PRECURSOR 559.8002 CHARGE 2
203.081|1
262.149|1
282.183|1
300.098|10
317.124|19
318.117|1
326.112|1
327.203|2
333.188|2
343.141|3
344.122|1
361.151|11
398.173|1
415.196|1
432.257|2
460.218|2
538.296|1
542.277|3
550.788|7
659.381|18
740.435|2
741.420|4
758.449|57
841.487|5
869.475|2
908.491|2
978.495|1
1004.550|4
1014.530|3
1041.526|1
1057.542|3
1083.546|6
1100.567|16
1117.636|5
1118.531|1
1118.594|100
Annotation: y2 +SR (262.15) | y3 +A (333.19) | y4 +V (432.26) | y6 +VQ (659.38) | y7 +V (758.45) | y8 +T[Dehydrated] (841.49) | y9 +Y (1004.55) | b3 +NYT[Dehydrated] (361.15) | b4 +V (460.22) | y7-H2O (740.44) | y7-NH3 (741.42) | b3-H2O (343.14) | b3-NH3 (344.12) | p-H2O²⁺ (550.79) | p (1118.59) | int(T[Dehydrated]VV) (282.18) | int(VVQ) (327.20)
Rank 1: NYT[Dehydrated]VVQVASR
Match probability: 0.90
PTMs: dehydration on T3
Bond coverage: 7 of 9
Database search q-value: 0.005
Protein: 17 kDa surface antigen (Amuc_1310, B2URP9)
Protein positions: 126-135
Taxon: Akkermansia muciniphila

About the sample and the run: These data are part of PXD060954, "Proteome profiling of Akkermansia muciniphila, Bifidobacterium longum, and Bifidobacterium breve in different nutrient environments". Material from Akkermansia muciniphila ATCC BAA-835 was analysed. Sample conditions: strain: ATCC BAA-835; treatment: monoculture; medium: BHI base medium; material: cell pellet; time: 24 h. Digestion of the proteins employed trypsin. What were the spectra measured on? timsTOF Pro.